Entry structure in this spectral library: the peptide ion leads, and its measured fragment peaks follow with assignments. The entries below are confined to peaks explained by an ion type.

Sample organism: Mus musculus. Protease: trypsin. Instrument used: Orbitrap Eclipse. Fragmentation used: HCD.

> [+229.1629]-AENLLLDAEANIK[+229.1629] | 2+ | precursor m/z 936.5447
#1 230.170:1000 = cleaved tag
#2 273.212:155 = a1
#3 301.207:170 = b1
#4 376.276:422 = y1
#5 402.255:104 = a2
#6 430.250:246 = b2
#7 489.360:126 = y2
#8 516.298:112 = a3
#9 544.292:472 = b3
#10 603.402:124 = y3
#11 629.381:238 = a4
#12 657.376:445 = b4
#13 674.440:133 = y4
#14 742.465:66 = a5
#15 770.460:327 = b5
#16 874.519:155 = y6
#17 883.544:117 = b6
#18 989.545:95 = y7
#19 998.571:313 = b7
#20 1069.608:84 = b8
#21 1102.629:92 = y8
#22 1198.650:113 = b9
#23 1215.712:64 = y9
#24 1269.687:53 = b10
#25 1383.727:56 = b11
ID confidence: near certain

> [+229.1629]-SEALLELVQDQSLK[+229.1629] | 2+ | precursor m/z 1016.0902
#1 230.170:1000 = cleaved tag
#2 243.134:54 = int LE
#3 289.207:57 = a1
#4 317.202:126 = b1
#5 376.275:467 = y1
#6 418.250:121 = a2
#7 446.244:286 = b2
#8 489.287:101 = a3
#9 489.359:127 = y2
#10 517.281:412 = b3
#11 576.391:88 = y3
#12 602.370:99 = a4
#13 630.365:409 = b4
#14 704.449:145 = y4
#15 743.449:197 = b5
#16 819.476:54 = y5
#17 872.491:342 = b6
#18 947.533:69 = y6
#19 985.575:141 = b7
#20 986.577:146 = b7 isotope
#21 1084.643:66 = b8
ID confidence: near certain

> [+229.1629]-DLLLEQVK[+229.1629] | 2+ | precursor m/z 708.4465
#1 230.170:1000 = cleaved tag
#2 345.197:743 = b1
#3 371.191:54 = int LEQ
#4 376.276:502 = y1
#5 430.286:242 = a2
#6 458.281:604 = b2
#7 475.344:187 = y2
#8 543.370:151 = a3
#9 571.365:654 = b3
#10 586.376:69 = y3-NH3
#11 603.402:200 = y3
#12 684.449:355 = b4
#13 732.445:206 = y4
#14 785.496:55 = a5
#15 813.491:338 = b5
#16 845.528:222 = y5
#17 913.555:58 = a6
#18 941.549:263 = b6
#19 958.612:122 = y6
#20 1040.618:87 = b7
#21 1071.696:83 = y7
ID confidence: near certain

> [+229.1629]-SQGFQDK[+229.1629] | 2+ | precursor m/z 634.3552
#1 120.081:47 = Imm-F
#2 230.170:1000 = cleaved tag
#3 289.207:110 = a1
#4 317.202:182 = b1
#5 376.276:366 = y1
#6 417.266:85 = a2
#7 427.250:27 = b2-H2O
#8 445.261:128 = b2
#9 474.287:31 = a3
#10 491.303:85 = y2
#11 502.282:155 = b3
#12 602.334:32 = y3-NH3
#13 619.361:58 = y3
#14 621.356:136 = a4
#15 649.351:86 = b4
#16 749.413:36 = a5
#17 766.430:27 = y4
#18 777.409:56 = b5
#19 823.451:58 = y5
#20 892.435:100 = b6
#21 934.483:24 = y6-NH3
ID confidence: near certain

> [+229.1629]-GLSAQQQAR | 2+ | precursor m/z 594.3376
#1 158.093:327 = y1-NH3
#2 175.119:860 = y1
#3 229.130:175 = y2-NH3
#4 230.170:1000 = cleaved tag
#5 246.156:157 = y2
#6 257.125:230 = int QQ
#7 259.197:140 = a1
#8 287.192:462 = b1
#9 372.281:332 = a2
#10 400.276:417 = b2
#11 459.313:131 = a3
#12 469.297:237 = b3-H2O
#13 487.308:838 = b3
#14 530.350:327 = a4
#15 540.334:152 = b4-H2O
#16 558.345:983 = b4
#17 658.409:280 = a5
#18 686.403:938 = b5
#19 701.369:176 = y6
#20 786.467:160 = a6
#21 788.401:400 = y7
#22 814.462:449 = b6
#23 901.485:157 = y8
#24 942.520:182 = b7
ID confidence: near certain

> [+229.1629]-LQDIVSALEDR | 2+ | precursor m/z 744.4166
#1 158.092:158 = y1-NH3
#2 175.119:1000 = y1
#3 230.170:908 = cleaved tag
#4 273.119:107 = y2-NH3
#5 290.146:391 = y2
#6 315.259:251 = a1
#7 343.254:304 = b1
#8 357.177:105 = int QDI
#9 471.313:152 = b2
#10 586.340:915 = b3
#11 690.342:137 = y6
#12 699.424:444 = b4
#13 789.410:107 = y7
#14 798.492:246 = b5
#15 867.513:148 = b6-H2O
#16 885.524:197 = b6
#17 902.493:509 = y8
#18 938.550:128 = b7-H2O
#19 956.560:178 = b7
#20 1017.521:152 = y9
#21 1145.579:234 = y10
ID confidence: near certain